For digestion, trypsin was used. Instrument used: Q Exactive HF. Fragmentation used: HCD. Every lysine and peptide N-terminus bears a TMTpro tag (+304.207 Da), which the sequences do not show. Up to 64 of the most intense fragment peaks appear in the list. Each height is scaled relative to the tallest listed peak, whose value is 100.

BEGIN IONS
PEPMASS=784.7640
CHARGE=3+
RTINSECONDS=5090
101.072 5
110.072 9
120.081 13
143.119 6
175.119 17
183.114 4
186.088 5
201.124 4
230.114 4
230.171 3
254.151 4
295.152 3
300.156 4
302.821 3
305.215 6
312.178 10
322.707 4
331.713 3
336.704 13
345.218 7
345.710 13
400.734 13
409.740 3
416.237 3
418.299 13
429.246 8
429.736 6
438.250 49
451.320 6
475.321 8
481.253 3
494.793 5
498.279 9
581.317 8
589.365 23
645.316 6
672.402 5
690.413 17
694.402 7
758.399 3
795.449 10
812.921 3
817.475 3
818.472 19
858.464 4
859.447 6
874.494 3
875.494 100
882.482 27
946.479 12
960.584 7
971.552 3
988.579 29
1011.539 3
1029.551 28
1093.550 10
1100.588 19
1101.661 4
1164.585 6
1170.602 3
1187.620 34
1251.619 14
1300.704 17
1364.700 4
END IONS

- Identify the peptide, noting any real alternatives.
  LGNTQGIISAFSTIM[Oxidation]SVHR [very high, 99%]

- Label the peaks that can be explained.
  101.072 (imm. Q); 110.072 (imm. H); 120.081 (imm. F); 175.119 (y1); 183.114 (IS-H2O internal); 186.088 (QG internal); 201.124 (IS internal); 230.114 (TQ internal); 295.152 (y2-NH3); 305.215 (cleaved tag); 312.178 (y2); 418.299 (b1); 475.321 (b2); 481.253 (y4-NH3); 498.279 (y4); 581.317 (y5-CH4SO); 589.365 (b3); 645.316 (y5); 672.402 (b4-H2O); 690.413 (b4); 694.402 (y6-CH4SO); 758.399 (y6); 795.449 (y7-CH4SO); 818.472 (b5); 858.464 (b6-NH3); 859.447 (y7); 875.494 (b6); 882.482 (y8-CH4SO); 946.479 (y8); 960.584 (a7); 971.552 (b7-NH3); 988.579 (b7); 1029.551 (y9-CH4SO); 1093.550 (y9); 1100.588 (y10-CH4SO); 1101.661 (b8); 1164.585 (y10); 1187.620 (y11-CH4SO); 1251.619 (y11); 1300.704 (y12-CH4SO); 1364.700 (y12)

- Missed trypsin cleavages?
  No missed cleavages.